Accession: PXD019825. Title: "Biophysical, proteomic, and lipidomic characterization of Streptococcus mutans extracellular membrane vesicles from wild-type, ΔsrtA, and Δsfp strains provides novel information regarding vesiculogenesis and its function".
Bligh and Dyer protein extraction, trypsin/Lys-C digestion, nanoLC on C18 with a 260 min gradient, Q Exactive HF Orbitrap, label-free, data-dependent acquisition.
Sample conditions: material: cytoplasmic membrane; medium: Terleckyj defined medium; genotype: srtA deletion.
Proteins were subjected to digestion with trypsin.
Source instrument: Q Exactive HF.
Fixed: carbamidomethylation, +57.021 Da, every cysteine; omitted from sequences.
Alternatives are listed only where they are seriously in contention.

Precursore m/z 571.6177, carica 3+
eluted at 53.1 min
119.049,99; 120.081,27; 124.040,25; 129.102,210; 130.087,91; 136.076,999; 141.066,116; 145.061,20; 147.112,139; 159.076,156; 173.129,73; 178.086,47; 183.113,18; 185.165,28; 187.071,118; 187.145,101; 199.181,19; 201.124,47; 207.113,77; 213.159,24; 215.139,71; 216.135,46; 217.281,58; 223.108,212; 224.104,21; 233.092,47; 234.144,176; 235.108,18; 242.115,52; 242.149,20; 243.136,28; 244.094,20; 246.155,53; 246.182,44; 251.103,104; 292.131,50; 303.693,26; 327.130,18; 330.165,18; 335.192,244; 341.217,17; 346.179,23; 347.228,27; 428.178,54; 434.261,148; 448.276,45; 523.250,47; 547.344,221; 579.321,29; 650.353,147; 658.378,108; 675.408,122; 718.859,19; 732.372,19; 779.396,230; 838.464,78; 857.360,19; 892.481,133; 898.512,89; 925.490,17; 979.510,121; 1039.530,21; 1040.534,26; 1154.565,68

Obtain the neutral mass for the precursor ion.
By the relation M = (m/z − 1.00728) × 3, M is 1711.831 Da.

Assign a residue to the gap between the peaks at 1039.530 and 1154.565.
The residue mass of aspartate (D) is 115.027, which matches the gap of 115.035.

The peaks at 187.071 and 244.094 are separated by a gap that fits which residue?
Gap 57.023: glycine (G), residue mass 57.021.

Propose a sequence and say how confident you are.
GEGTTIDGGSYQLVTSK
Assignment confidence: secure

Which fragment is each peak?
129.10 y1-H2O; 130.09 y1-NH3; 136.08 imm Y; 145.06 internal GS; 147.11 y1; 159.08 a2; 173.13 internal VT-CO; 183.11 internal VT-H2O; 185.17 internal LV-CO; 187.07 b2; 187.15 internal TI-CO; 201.12 internal VT; 213.16 internal LV; 215.14 internal TI; 216.14 y2-H2O; 234.14 y2; 242.15 internal QL; 244.09 b3; 292.13 internal YQ; 327.13 b4-H2O; 330.17 internal TID; 335.19 y3; 341.22 internal QLV; 428.18 b5-H2O; 434.26 y4; 547.34 y5; 658.38 y6-NH3; 675.41 y6; 838.46 y7; 857.36 b10-H2O; 925.49 y8; 1039.53 y10; 1040.53 y10 isotope; 1154.57 y11
Likely interfering peptide: YSIEAMTTVK, 2+, precursor 571.79. Ions: 246.18 y2; 251.10 b2; 347.23 y3; 448.28 y4; 650.35 y6; 779.40 y7; 892.48 y8; 979.51 y9